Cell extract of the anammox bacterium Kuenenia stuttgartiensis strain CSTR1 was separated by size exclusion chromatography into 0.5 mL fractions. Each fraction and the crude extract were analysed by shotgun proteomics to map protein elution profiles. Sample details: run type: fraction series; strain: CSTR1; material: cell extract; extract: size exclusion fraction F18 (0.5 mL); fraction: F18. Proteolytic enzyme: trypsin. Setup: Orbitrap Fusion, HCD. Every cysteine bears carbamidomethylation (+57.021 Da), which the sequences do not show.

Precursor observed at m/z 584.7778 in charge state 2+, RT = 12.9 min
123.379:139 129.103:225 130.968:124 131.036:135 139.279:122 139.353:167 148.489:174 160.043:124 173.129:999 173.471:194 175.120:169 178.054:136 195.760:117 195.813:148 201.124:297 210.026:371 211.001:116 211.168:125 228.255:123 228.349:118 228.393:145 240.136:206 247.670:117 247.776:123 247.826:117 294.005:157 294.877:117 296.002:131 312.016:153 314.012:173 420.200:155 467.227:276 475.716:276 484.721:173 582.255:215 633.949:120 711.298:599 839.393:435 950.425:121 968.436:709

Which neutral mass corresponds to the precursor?
1167.541 Da, found by subtracting 1.00728 from the m/z and multiplying the difference by 2.

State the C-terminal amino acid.
Arginine, R.

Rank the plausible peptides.
SIEKEDYER
Confidence in the match: very high, 99%
Competing matches: none close

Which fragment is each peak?
173.129,a2
968.436,y7
711.298,y5
839.393,y6
201.124,b2
467.227,y3
475.716,y7-H2O++
582.255,y4
484.721,y7++
175.120,y1
420.200,y6++
950.425,y7-H2O

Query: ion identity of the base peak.
m/z 173.129 is a2: the first 2 residues (SI), charge 1+, minus CO.

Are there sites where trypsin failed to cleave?
Yes; the enzyme missed 1, after K4.

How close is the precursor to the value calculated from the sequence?
The error is +0.2 ppm relative to the theoretical m/z of 584.7777.

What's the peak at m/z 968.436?
Ion y7 is the peak at m/z 968.436: the last 7 residues (EKEDYER), charge 1+.